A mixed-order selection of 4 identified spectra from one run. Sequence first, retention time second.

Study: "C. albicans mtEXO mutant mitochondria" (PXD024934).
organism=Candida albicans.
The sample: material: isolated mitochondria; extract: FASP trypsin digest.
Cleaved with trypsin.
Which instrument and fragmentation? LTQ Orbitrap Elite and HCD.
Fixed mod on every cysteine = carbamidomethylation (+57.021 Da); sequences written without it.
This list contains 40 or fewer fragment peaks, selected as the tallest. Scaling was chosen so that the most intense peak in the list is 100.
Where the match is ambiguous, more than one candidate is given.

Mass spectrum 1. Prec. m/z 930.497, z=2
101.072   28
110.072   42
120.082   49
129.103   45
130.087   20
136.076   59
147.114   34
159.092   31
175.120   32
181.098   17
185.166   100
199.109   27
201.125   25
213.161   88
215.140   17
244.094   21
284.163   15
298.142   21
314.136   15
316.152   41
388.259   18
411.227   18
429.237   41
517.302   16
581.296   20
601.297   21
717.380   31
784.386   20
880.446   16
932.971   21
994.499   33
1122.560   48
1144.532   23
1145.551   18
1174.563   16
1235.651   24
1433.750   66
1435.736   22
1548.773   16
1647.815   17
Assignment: LVVDPTIQNTQSLFER
Confidence: very high, 99%
Assignments:
mz,ion
175.120,y1
880.446,y7
994.499,y8
1122.560,y9
1235.651,y10
1433.750,y12
717.380,y12^2
1548.773,y13
213.161,b2
185.166,a2
181.098,int. PT-H2O
199.109,int. PT
201.125,int. SL
215.140,int. TI
314.136,int. DPT
411.227,int. VVDP
101.072,immonium Q
120.082,immonium F
RT (min): 113.9

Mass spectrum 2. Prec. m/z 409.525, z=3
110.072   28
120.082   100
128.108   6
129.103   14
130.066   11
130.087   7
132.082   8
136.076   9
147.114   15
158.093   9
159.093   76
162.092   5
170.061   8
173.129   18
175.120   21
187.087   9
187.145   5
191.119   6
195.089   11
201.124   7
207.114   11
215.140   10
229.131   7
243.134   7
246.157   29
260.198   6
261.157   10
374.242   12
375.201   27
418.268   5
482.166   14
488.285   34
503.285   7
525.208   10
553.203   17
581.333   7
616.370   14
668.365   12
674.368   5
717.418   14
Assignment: HGN(deam)GDAWLEAR
Confidence: high, 95%
Assignments:
mz,ion
175.120,y1
246.157,y2
375.201,y3
488.285,y4
674.368,y5
195.089,b2
482.166,b5
553.203,b6
158.093,y1-NH3
229.131,y2-NH3
525.208,a6
215.140,int. LE-CO
243.134,int. LE
110.072,immonium H
159.093,immonium W
RT (min): 53.0

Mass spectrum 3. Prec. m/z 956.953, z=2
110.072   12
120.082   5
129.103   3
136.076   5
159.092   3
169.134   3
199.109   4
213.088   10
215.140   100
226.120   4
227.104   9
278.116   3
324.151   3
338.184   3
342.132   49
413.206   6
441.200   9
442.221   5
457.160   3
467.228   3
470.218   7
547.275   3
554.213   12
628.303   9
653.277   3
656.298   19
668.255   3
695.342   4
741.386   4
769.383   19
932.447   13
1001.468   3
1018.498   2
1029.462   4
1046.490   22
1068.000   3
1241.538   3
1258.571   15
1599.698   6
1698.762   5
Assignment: FGQHWIYNPDPEDVPV
Confidence: very high, 99%
Assignments:
mz,ion
215.140,y2
470.218,b4
656.298,b5
769.383,b6
932.447,b7
1046.490,b8
1258.571,b10
1599.698,b13
1698.762,b14
1029.462,b8-NH3
1241.538,b10-NH3
442.221,a4
628.303,a5
741.386,a6
1018.498,a8
199.109,int. PE-CO
213.088,int. PD
227.104,int. PE
278.116,int. YN
342.132,int. DPE
441.200,int. PEDV
457.160,int. DPED
554.213,int. PDPED
653.277,int. PDPEDV
110.072,immonium H
120.082,immonium F
136.076,immonium Y
159.092,immonium W
RT (min): 115.9

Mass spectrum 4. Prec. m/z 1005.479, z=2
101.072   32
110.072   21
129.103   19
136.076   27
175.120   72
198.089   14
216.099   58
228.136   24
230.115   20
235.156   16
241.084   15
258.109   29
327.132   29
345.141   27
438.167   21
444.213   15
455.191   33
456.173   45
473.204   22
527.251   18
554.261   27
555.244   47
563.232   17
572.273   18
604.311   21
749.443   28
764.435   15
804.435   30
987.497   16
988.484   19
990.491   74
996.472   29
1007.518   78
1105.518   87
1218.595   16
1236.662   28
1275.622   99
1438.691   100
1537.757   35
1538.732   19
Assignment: QESQVYGLN(deam)GESINSIDR
Confidence: very high, 99%
Assignments:
mz,ion
175.120,y1
604.311,y5
804.435,y7
990.491,y9
1105.518,y10
1218.595,y11
1275.622,y12
1438.691,y13
1537.757,y14
258.109,b2
345.141,b3
473.204,b4
572.273,b5
241.084,b2-NH3
327.132,b3-H2O
455.191,b4-H2O
456.173,b4-NH3
554.261,b5-H2O
555.244,b5-NH3
101.072,a1
230.115,a2
996.472,p-H2O^2
198.089,int. SQ-H2O
216.099,int. SQ
228.136,int. QV
444.213,int. ESQV
136.076,immonium Y
RT (min): 86.4